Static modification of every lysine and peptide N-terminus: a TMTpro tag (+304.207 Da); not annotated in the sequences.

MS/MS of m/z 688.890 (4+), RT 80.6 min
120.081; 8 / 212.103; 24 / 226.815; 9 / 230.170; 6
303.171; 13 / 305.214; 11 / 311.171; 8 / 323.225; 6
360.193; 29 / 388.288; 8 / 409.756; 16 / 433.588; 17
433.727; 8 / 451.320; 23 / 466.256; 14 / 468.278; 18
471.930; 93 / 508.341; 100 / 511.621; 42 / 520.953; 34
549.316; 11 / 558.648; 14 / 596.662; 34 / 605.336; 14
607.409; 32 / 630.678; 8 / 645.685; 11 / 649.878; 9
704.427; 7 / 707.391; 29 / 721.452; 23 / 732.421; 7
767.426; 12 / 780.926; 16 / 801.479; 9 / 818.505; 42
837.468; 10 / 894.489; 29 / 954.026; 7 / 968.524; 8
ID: YHNFKDFINFPNVGK
ID confidence: 0.99
Modified residues: only the fixed ones | Intensity explained: 83% | Cleavages seen: 14 of 14 | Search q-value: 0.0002 | Order not shown by the fragments: none
Matched peaks:
120.081; 8 [imm(F)] / 212.103; 24 [internal-PN] / 226.815; 9 [unknown] / 230.170; 6 [unknown]
303.171; 13 [b2++] / 305.214; 11 [whole tag] / 311.171; 8 [internal-PNV] / 323.225; 6 [unknown]
360.193; 29 [b3++] / 388.288; 8 [unknown] / 409.756; 16 [y5++] / 433.588; 17 [b5+++]
433.727; 8 [b4++] / 451.320; 23 [y1+] / 466.256; 14 [unknown] / 468.278; 18 [b1+]
471.930; 93 [b6+++] / 508.341; 100 [y2+] / 511.621; 42 [unknown] / 520.953; 34 [b7+++]
549.316; 11 [unknown] / 558.648; 14 [b8+++] / 596.662; 34 [b9+++] / 605.336; 14 [b2+]
607.409; 32 [y3+] / 630.678; 8 [unknown] / 645.685; 11 [b10+++] / 649.878; 9 [b5++]
704.427; 7 [y4-NH3+] / 707.391; 29 [b6++] / 721.452; 23 [y4+] / 732.421; 7 [unknown]
767.426; 12 [unknown] / 780.926; 16 [b7++] / 801.479; 9 [y5-NH3+] / 818.505; 42 [y5+]
837.468; 10 [b8++] / 894.489; 29 [b9++] / 954.026; 7 [unknown] / 968.524; 8 [unknown]

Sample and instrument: The protease used was trypsin. Source instrument: Orbitrap Fusion Lumos.